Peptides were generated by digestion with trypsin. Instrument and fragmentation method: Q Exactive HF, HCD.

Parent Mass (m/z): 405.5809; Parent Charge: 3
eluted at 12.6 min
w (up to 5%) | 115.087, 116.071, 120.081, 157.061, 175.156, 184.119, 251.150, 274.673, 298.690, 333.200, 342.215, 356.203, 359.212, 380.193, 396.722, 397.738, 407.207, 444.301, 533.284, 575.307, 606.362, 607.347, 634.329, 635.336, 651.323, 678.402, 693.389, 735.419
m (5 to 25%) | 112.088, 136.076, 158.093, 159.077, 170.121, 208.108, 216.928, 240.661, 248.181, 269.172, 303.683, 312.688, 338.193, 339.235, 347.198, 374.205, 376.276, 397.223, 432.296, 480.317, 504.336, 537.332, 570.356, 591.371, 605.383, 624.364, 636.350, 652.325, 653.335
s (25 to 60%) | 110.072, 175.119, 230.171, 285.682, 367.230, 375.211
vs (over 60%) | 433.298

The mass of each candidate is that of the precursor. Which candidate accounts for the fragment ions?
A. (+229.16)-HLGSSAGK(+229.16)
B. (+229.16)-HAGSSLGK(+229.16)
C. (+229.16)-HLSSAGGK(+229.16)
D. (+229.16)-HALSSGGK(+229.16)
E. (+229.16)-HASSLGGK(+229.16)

(A)
How many b and y ions does each candidate match? 15 for A, 4 for B, 7 for C, 4 for D and 4 for E.

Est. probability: 99%
Annotated peaks: Imm-H 110.072; internal-SA 159.077; b1++ 184.119; whole tag 230.171; b2++ 240.661; b3++ 269.172; b4-H2O++ 303.683; b4++ 312.688; a1+ 339.235; b5-H2O++ 347.198; b5++ 356.203; y6-H2O++ 359.212; b1+ 367.230; y1+ 376.276; y2+ 433.298; b2+ 480.317; y3+ 504.336; b3+ 537.332; y4+ 591.371; b4-H2O+ 606.362; b4+ 624.364; y5+ 678.402; b5-H2O+ 693.389; y6+ 735.419